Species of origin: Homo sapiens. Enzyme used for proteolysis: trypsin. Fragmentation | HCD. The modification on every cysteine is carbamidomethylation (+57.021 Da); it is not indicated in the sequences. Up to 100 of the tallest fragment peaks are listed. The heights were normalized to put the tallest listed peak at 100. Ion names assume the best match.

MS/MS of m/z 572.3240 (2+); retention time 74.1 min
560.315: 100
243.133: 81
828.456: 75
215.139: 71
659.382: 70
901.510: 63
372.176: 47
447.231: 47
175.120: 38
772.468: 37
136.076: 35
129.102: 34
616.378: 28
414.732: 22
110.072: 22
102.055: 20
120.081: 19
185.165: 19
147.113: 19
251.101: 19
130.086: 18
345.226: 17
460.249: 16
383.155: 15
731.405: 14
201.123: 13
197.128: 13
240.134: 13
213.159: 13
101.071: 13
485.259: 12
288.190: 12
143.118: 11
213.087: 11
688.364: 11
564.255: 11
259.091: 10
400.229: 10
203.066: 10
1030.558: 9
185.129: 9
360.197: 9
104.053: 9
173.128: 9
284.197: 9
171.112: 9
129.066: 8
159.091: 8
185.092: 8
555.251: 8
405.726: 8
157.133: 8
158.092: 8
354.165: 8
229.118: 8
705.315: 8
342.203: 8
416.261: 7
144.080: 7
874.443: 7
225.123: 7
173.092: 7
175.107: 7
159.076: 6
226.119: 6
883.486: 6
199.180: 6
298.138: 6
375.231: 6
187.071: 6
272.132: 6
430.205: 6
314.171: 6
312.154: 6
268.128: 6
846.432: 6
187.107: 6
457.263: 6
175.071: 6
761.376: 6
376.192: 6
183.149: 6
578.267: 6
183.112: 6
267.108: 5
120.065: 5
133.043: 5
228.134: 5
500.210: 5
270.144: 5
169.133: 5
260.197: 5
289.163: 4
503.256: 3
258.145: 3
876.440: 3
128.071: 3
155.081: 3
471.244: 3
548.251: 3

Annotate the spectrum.
175.120 y1, 289.163 y2, 360.197 y3, 447.231 y4, 560.315 y5, 659.382 y6, 772.468 y7, 901.510 y8, 1030.558 y9, 243.133 b2, 372.176 b3, 485.259 b4, 158.092 y1-NH3, 272.132 y2-NH3, 430.205 y4-NH3, 225.123 b2-H2O, 354.165 b3-H2O, 215.139 a2, 457.263 a4, 159.076 int. SA, 173.128 int. LS-CO, 183.112 int. LS-H2O, 185.165 int. LV-CO, 201.123 int. LS, 213.159 int. LV, 259.091 int. EE, 342.203 int. ELV, 471.244 int. EELV, 102.055 imm(E)

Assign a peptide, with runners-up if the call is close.
* LEELVLSANR: 0.99

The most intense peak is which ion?
For m/z 560.315, the assignment is y5: the last 5 residues (LSANR), charge 1+.